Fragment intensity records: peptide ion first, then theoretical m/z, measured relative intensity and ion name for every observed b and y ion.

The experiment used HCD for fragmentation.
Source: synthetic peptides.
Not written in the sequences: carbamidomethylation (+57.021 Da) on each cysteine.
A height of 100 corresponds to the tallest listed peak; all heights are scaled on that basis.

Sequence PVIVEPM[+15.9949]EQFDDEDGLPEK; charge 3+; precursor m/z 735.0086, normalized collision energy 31
-----
147.113 = 59 (y1+)
197.128 = 51 (b2+)
272.160 = 10 (y5++)
276.155 = 14 (y2+)
310.213 = 43 (b3+)
373.208 = 100 (y3+)
409.281 = 22 (b4+)
486.292 = 11 (y4+)
509.222 = 1 (y9++)
538.324 = 59 (b5+)
543.314 = 18 (y5+)
635.376 = 5 (b6+)
658.341 = 9 (y6+)
782.412 = 28 (b7+)
787.383 = 4 (y7+)
833.351 = 7 (y14++)
902.410 = 12 (y8+)
911.454 = 19 (b8+)
1017.437 = 19 (y9+)
1039.513 = 5 (b9+)
1164.505 = 19 (y10+)
1186.581 = 2 (b10+)
1292.564 = 1 (y11+)
1416.635 = 1 (b12+)
1421.607 = 4 (y12+)
-----

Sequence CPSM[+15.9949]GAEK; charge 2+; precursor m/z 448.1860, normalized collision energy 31
-----
147.113 = 100 (y1+)
276.155 = 32 (y2+)
347.193 = 8 (y3+)
368.171 = 86 (y7++)
404.214 = 68 (y4+)
549.180 = 4 (b5+)
551.249 = 19 (y5+)
638.281 = 91 (y6+)
735.334 = 55 (y7+)
-----

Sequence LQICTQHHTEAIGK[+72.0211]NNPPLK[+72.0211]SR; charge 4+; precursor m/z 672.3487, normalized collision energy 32
-----
175.119 = 48 (y1+)
242.150 = 52 (b2+)
257.157 = 5 (y6+++)
262.151 = 10 (y2+)
336.706 = 20 (y5++)
355.234 = 2 (b3+)
385.232 = 93 (y6++)
462.267 = 13 (y3+)
515.265 = 13 (b4+)
523.286 = 3 (y13+++)
575.351 = 9 (y4+)
599.333 = 4 (y9++)
624.793 = 4 (b10++)
627.844 = 1 (y10++)
639.979 = 2 (b16+++)
648.341 = 2 (y16+++)
672.330 = 1 (b17+++)
684.386 = 1 (y11++)
745.364 = 18 (b13++)
769.457 = 100 (y6+)
784.426 = 1 (y13++)
845.422 = 5 (b14++)
883.500 = 8 (y7+)
902.444 = 1 (b15++)
903.479 = 4 (y15++)
997.543 = 4 (y8+)
1113.060 = 1 (b19++)
1197.659 = 1 (y9+)
1223.119 = 1 (y20++)
1248.579 = 6 (b10+)
1489.722 = 4 (b13+)
-----

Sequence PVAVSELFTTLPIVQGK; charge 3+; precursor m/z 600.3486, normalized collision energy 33
-----
147.113 = 11 (y1+)
197.128 = 20 (b2+)
204.134 = 10 (y2+)
268.166 = 24 (b3+)
321.203 = 22 (y6++)
332.193 = 18 (y3+)
367.234 = 13 (b4+)
431.261 = 26 (y4+)
454.266 = 8 (b5+)
544.345 = 5 (y5+)
583.309 = 28 (b6+)
641.398 = 100 (y6+)
696.393 = 36 (b7+)
754.482 = 10 (y7+)
843.461 = 10 (b8+)
855.530 = 7 (y8+)
956.578 = 7 (y9+)
-----

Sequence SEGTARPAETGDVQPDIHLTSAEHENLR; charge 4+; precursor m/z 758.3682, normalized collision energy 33
-----
175.119 = 22 (y1+)
217.082 = 28 (b2+)
274.103 = 8 (b3+)
288.203 = 29 (y2+)
334.677 = 5 (y5++)
402.246 = 6 (y3+)
473.916 = 7 (y12+++)
528.757 = 7 (y9++)
531.289 = 5 (y4+)
544.609 = 20 (y14+++)
585.299 = 6 (y10++)
586.763 = 10 (b12++)
602.289 = 8 (b6+)
636.297 = 4 (b13++)
653.829 = 30 (y11++)
668.347 = 13 (y5+)
710.371 = 25 (y12++)
748.852 = 7 (b15++)
767.884 = 10 (y13++)
797.390 = 7 (y6+)
816.410 = 100 (y14++)
868.427 = 5 (y7+)
886.107 = 5 (y24+++)
899.422 = 19 (b9+)
929.974 = 5 (y16++)
938.797 = 30 (y26+++)
955.459 = 22 (y8+)
1000.469 = 5 (b10+)
1015.998 = 4 (y18++)
1056.507 = 60 (y9+)
1057.491 = 24 (b11+)
1169.591 = 40 (y10+)
1172.518 = 52 (b12+)
1271.586 = 16 (b13+)
1306.650 = 12 (y11+)
1399.645 = 10 (b14+)
1631.814 = 6 (y14+)
-----

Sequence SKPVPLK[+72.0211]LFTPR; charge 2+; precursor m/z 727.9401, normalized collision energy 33
-----
175.119 = 19 (y1+)
216.134 = 10 (b2+)
272.172 = 2 (y2+)
313.187 = 2 (b3+)
373.219 = 3 (y3+)
412.255 = 4 (b4+)
520.288 = 4 (y4+)
522.316 = 48 (y8++)
620.377 = 2 (y10++)
633.372 = 9 (y5+)
684.424 = 5 (y11++)
833.488 = 9 (y6+)
946.572 = 6 (y7+)
1043.625 = 100 (y8+)
1142.693 = 7 (y9+)
1239.746 = 45 (y10+)
-----

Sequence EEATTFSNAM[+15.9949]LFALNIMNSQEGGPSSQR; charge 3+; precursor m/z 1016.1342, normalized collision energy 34
-----
175.119 = 76 (y1+)
259.092 = 27 (b2+)
303.178 = 15 (y2+)
390.210 = 33 (y3+)
574.294 = 42 (y5+)
688.337 = 80 (y7+)
817.380 = 84 (y8+)
945.438 = 29 (y9+)
1032.470 = 53 (y10+)
1146.513 = 92 (y11+)
1211.525 = 18 (b11+)
1277.554 = 100 (y12+)
1390.638 = 20 (y13+)
1504.681 = 36 (y14+)
-----

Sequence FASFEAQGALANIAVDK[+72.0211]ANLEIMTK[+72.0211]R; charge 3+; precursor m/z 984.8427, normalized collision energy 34
-----
175.119 = 43 (y1+)
219.113 = 20 (b2+)
306.145 = 14 (b3+)
375.235 = 25 (y2+)
453.213 = 4 (b4+)
476.283 = 52 (y3+)
582.256 = 7 (b5+)
607.323 = 78 (y4+)
653.293 = 5 (b6+)
720.407 = 71 (y5+)
781.352 = 14 (b7+)
781.416 = 2 (y12++)
838.373 = 12 (b8+)
849.450 = 99 (y6+)
909.410 = 24 (b9+)
962.534 = 40 (y7+)
1022.494 = 19 (b10+)
1052.539 = 9 (b20++)
1076.577 = 100 (y8+)
1093.531 = 19 (b11+)
1147.614 = 85 (y9+)
1150.618 = 6 (y20++)
1173.602 = 3 (b22++)
1207.574 = 18 (b12+)
1320.658 = 16 (b13+)
1347.730 = 36 (y10+)
1391.695 = 4 (b14+)
1462.757 = 62 (y11+)
1490.764 = 4 (b15+)
1561.825 = 33 (y12+)
1632.863 = 24 (y13+)
-----

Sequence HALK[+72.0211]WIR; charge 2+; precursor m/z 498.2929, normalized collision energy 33
-----
175.119 = 70 (y1+)
209.103 = 56 (b2+)
288.203 = 8 (y2+)
322.187 = 7 (b3+)
474.282 = 9 (y3+)
674.398 = 19 (y4+)
787.482 = 74 (y5+)
858.520 = 100 (y6+)
-----

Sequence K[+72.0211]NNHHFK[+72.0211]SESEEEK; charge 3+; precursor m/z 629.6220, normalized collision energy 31
-----
147.113 = 100 (y1+)
276.155 = 53 (y2+)
315.166 = 35 (b2+)
352.167 = 15 (b5++)
405.198 = 22 (y3+)
419.177 = 1 (y7++)
425.701 = 1 (b6++)
429.209 = 17 (b3+)
525.759 = 15 (b7++)
534.241 = 7 (y4+)
566.268 = 27 (b4+)
569.275 = 22 (b8++)
633.797 = 17 (b9++)
661.299 = 5 (y10++)
677.313 = 19 (b10++)
703.327 = 26 (b5+)
729.828 = 22 (y11++)
741.834 = 18 (b11++)
750.315 = 9 (y6+)
786.850 = 1 (y12++)
806.355 = 50 (b12++)
837.347 = 28 (y7+)
843.871 = 9 (y13++)
850.395 = 11 (b6+)
870.877 = 2 (b13++)
1037.463 = 12 (y8+)
1050.512 = 5 (b7+)
1137.544 = 1 (b8+)
1184.532 = 8 (y9+)
-----

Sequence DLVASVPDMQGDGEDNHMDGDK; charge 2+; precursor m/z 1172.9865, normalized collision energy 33
-----
229.118 = 100 (b2+)
328.187 = 99 (b3+)
399.224 = 38 (b4+)
486.256 = 33 (b5+)
702.288 = 24 (y6+)
816.331 = 33 (y7+)
880.828 = 37 (y16++)
1117.422 = 63 (y10+)
1289.470 = 53 (y12+)
1548.569 = 22 (y14+)
1760.649 = 90 (y16+)
-----